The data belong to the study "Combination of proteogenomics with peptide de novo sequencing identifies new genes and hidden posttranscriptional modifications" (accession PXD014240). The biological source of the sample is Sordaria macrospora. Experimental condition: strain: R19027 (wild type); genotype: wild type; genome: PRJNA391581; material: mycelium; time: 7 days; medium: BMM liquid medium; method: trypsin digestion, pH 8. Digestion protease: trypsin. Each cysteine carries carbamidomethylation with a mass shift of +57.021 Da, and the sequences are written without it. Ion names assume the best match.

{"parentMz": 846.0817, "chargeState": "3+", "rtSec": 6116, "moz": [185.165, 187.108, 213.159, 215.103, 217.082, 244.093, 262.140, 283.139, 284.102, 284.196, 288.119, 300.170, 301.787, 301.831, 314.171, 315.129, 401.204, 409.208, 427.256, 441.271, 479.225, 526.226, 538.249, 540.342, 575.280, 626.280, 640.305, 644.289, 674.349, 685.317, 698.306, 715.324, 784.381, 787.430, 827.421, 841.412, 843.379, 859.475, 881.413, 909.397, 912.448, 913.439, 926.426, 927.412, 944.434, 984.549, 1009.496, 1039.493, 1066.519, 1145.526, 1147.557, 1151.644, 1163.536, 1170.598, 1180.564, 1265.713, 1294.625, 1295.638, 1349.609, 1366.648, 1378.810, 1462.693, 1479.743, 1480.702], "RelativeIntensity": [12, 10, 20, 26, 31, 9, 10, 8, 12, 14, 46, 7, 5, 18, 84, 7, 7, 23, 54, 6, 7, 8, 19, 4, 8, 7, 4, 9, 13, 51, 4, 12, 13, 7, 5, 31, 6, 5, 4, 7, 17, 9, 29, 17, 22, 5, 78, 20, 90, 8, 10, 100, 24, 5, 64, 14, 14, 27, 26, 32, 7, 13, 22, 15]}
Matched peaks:
  262.14 y(2) +DK
  409.21 y(3) +F
  538.25 y(4) +E
  685.32 y(5) +F
  784.38 y(6) +V
  841.41 y(7) +G
  912.45 y(8) +A
  1009.50 y(9) +P
  1066.52 y(10) +G
  1180.56 y(11) +N
  1366.65 y(12) +W
  1479.74 y(13) +L
  217.08 b(2) +TD
  288.12 b(3) +A
  401.20 b(4) +I
  644.29 b(6) +NE
  715.32 b(7) +A
  843.38 b(8) +Q
  944.43 b(9) +T
  1170.60 b(11) +IL
  1163.54 y(11)-17
  1349.61 y(12)-17
  1462.69 y(13)-17
  626.28 b(6)-18
  698.31 b(7)-17
  926.43 b(9)-18
  927.41 b(9)-17
  1039.49 b(10)-18
  244.09 internal-NE
  283.14 internal-GPAG
  300.17 internal-LW
  315.13 internal-NEA
Peptide: TDAINEAQTILWNGPAGVFEFDK
Reliability: 99%
Runners-up: -
Chemical formula: C115H170N28O37
Share of listed intensity explained: 58%
Bonds covered: 19 of 22
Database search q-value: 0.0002
Taxon: Sordaria macrospora